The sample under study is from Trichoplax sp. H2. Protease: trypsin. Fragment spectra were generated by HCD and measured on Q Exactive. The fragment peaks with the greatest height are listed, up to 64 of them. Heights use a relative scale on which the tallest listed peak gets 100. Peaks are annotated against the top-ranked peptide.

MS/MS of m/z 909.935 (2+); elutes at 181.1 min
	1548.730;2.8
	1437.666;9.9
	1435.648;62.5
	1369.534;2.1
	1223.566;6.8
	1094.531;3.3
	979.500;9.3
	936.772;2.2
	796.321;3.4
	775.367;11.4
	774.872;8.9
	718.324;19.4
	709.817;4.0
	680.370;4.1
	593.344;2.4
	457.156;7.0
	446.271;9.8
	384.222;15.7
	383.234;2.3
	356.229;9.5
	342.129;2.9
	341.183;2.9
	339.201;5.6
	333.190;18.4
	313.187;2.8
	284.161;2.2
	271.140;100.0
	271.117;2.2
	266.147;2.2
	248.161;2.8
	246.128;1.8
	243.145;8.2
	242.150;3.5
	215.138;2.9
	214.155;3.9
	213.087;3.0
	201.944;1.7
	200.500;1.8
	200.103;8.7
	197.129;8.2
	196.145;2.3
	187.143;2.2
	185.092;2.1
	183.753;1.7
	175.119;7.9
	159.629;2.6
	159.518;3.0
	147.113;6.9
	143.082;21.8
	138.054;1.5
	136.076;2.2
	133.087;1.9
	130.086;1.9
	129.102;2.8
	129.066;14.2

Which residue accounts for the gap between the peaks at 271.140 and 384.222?
Subtraction gives 113.082, which matches the residue mass of leucine or isoleucine (L/I) (113.084).

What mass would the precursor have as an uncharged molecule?
With 1.00728 as the proton mass, (m/z − 1.00728) × 2 = 1817.855 Da.

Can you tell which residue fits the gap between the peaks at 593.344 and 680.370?
A residue mass of 87.032, that of serine (S), matches the observed gap of 87.026.

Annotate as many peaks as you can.
y1 +R	175.119
y3 +GT	333.190
y4 +L	446.271
y5 +F	593.344
y6 +S	680.370
y9 +ANN	979.500
y10 +D	1094.531
y11 +E	1223.566
y13 +PD	1435.648
y13(2+)	718.324
y14 +L	1548.730
y14(2+)	774.872
b2 +AA	143.082
b3 +Q	271.140
b4 +L	384.222
y13-17(2+)	709.817
a3	243.145
a4	356.229
int PD-28	185.092
int AQ	200.103
int PD	213.087
int QL-28	214.155
int QL	242.150
int AQL	313.187
int QLP	339.201
int PDE	342.129
int PDED	457.156
y14(2+) M+1	775.367

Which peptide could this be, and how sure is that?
{"AAQLPDEDANNSFLGTR": "very high, 99%"}

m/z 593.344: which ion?
m/z 593.344 = y5; the last 5 residues (FLGTR), charge 1+.